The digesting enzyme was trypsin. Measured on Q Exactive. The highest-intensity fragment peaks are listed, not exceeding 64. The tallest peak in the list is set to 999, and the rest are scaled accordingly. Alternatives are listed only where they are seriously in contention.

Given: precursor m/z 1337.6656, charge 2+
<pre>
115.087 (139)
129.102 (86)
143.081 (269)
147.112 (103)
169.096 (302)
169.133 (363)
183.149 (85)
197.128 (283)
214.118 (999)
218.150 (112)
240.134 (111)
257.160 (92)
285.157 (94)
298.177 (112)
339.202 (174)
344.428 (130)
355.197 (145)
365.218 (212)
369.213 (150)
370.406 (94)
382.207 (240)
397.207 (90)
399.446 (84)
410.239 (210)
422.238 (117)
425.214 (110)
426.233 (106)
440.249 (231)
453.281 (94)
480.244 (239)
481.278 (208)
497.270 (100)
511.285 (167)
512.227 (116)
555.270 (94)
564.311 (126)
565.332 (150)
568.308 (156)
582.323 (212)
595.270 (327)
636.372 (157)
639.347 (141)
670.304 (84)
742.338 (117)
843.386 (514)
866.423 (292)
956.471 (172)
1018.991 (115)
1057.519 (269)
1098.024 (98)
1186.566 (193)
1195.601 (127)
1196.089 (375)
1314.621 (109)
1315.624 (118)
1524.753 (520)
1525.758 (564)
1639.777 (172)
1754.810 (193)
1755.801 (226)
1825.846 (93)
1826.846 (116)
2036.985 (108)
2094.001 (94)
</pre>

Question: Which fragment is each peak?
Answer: {"147.112": "y_1", "218.150": "y_2", "365.218": "y_3", "480.244": "y_4", "595.270": "y_5", "742.338": "y_6", "843.386": "y_7", "956.471": "y_8", "1057.519": "y_9", "1186.566": "y_10", "1314.621": "y_11", "1524.753": "y_13", "1639.777": "y_14", "1754.810": "y_15", "1825.846": "y_16", "1195.601": "y_22++", "143.081": "b_2", "214.118": "b_3", "285.157": "b_4", "382.207": "b_5", "481.278": "b_6", "582.323": "b_7", "639.347": "b_8", "129.102": "y_1-H2O", "564.311": "b_7-H2O", "115.087": "a_2", "257.160": "a_4", "453.281": "a_6", "169.096": "internal AP", "169.133": "internal PV-CO", "197.128": "internal PV", "240.134": "internal AAP", "298.177": "internal PVT", "339.202": "internal PIQ", "355.197": "internal PVTG", "369.213": "internal APVT", "397.207": "internal PLAD", "565.332": "internal PVTGPL", "1315.624": "y_11 13C", "1525.758": "y_13 13C", "1755.801": "y_15 13C", "1826.846": "y_16 13C"}

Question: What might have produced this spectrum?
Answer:
#1 AAAAPVTGPLADDPIQETITFDDFAK [99%]